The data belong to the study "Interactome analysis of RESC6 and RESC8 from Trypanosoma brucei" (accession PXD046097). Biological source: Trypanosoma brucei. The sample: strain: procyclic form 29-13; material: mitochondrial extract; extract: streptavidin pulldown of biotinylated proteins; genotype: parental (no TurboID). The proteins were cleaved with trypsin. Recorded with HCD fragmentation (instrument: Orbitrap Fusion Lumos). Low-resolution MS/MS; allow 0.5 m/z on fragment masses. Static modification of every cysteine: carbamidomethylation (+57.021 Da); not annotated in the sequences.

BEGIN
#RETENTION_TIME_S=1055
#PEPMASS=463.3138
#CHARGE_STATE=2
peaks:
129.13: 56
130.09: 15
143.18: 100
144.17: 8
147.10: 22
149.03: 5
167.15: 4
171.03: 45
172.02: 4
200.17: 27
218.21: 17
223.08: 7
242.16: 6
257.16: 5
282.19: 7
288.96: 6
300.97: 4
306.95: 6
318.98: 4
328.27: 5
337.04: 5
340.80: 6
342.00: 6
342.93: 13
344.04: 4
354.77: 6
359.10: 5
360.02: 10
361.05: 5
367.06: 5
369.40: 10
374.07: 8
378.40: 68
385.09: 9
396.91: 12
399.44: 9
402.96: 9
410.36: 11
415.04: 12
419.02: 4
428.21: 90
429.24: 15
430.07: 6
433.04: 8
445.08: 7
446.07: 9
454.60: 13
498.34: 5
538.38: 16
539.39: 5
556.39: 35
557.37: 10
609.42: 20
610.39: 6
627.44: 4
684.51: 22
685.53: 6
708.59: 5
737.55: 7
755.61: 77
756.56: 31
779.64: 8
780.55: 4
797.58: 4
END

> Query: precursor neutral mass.
924.613 Da [(m/z − 1.00728) × 2].

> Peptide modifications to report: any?
The answer is no.

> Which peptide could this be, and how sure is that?
- AVAKKPLAK (99%)

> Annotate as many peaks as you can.
* 143.18 = a2
* 428.21 = y4
* 755.61 = y7
* 378.40 = y7 2+
* 129.13 = y1-H2O
* 171.03 = b2
* 556.39 = y5
* 756.56 = y7 isotope
* 200.17 = y2-H2O
* 147.10 = y1
* 684.51 = y6
* 218.21 = y2
* 429.24 = y4 isotope
* 454.60 = precursor-H2O 2+
* 342.93 = y6 2+
* 557.37 = y5 isotope
* 779.64 = b8
* 737.55 = y7-H2O
* 685.53 = y6 isotope
* 242.16 = b3
* 498.34 = b5
* 708.59 = b7
* 780.55 = b8 isotope

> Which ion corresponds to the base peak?
m/z 143.18 is a2: the first 2 residues (AV), charge 1+, minus CO.

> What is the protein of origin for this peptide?
Histone H1 (H1B80, Q9N6S6), residues 35 to 43 (not unique: other genes encoding it, 6).